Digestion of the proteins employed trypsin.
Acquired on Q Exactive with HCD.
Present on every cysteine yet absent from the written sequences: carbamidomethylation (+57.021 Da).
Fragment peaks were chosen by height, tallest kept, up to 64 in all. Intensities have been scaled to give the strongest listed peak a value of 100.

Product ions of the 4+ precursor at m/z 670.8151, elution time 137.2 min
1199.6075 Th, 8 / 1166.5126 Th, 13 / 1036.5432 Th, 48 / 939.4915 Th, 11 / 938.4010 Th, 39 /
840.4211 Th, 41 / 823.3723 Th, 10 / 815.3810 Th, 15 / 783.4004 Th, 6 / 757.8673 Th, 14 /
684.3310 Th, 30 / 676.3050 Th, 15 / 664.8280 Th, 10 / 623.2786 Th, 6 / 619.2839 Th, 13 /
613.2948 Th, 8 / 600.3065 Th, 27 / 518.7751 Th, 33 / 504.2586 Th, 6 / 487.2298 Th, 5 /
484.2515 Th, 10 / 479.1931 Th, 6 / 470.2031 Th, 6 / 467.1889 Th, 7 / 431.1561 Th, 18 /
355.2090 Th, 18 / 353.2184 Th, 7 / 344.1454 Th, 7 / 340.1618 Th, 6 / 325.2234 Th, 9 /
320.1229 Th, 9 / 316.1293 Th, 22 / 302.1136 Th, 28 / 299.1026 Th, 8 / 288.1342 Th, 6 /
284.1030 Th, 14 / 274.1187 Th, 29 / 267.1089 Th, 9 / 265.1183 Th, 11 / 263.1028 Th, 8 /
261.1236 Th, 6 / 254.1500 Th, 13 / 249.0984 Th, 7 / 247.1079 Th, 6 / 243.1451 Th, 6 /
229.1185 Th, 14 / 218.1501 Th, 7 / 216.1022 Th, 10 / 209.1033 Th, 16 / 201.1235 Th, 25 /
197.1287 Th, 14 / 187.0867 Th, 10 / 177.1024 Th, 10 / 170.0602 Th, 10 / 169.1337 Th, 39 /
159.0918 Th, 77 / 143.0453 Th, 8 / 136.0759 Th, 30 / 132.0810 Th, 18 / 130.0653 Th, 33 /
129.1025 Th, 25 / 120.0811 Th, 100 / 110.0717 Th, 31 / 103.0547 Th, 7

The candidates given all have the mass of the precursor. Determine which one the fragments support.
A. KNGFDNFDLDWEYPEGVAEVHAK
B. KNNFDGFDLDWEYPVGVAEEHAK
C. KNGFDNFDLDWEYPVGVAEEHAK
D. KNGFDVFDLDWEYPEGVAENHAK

Candidate B, KNNFDGFDLDWEYPVGVAEEHAK.

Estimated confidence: 99%
Matched peaks: 218.15 y2 | 355.21 y3 | 484.25 y4 | 613.29 y5 | 684.33 y6 | 783.40 y7 | 840.42 y8 | 939.49 y9 | 1036.54 y10 | 518.78 y10 2+ | 1199.61 y11 | 600.31 y11 2+ | 664.83 y12 2+ | 757.87 y13 2+ | 815.38 y14 2+ | 243.15 b2 | 504.26 b4 | 619.28 b5 | 676.31 b6 | 823.37 b7 | 938.40 b8 | 1166.51 b10 | 129.10 y1-H2O | 201.12 y2-NH3 | 340.16 b3-NH3 | 487.23 b4-NH3 | 169.13 internal-PV-CO | 197.13 internal-PV | 209.10 internal-HA | 229.12 internal-DL | 249.10 internal-EH-H2O | 254.15 internal-PVG | 261.12 internal-YP | 263.10 internal-FD | 267.11 internal-EH | 274.12 internal-DW-CO | 288.13 internal-WE-CO | 302.11 internal-DW | 316.13 internal-WE | 320.12 internal-FDG | 344.15 internal-DLD | 353.22 internal-PVGV | 431.16 internal-DWE | 467.19 internal-AEEH | 479.19 internal-WEY | 110.07 H immonium | 120.08 F immonium | 136.08 Y immonium | 159.09 W immonium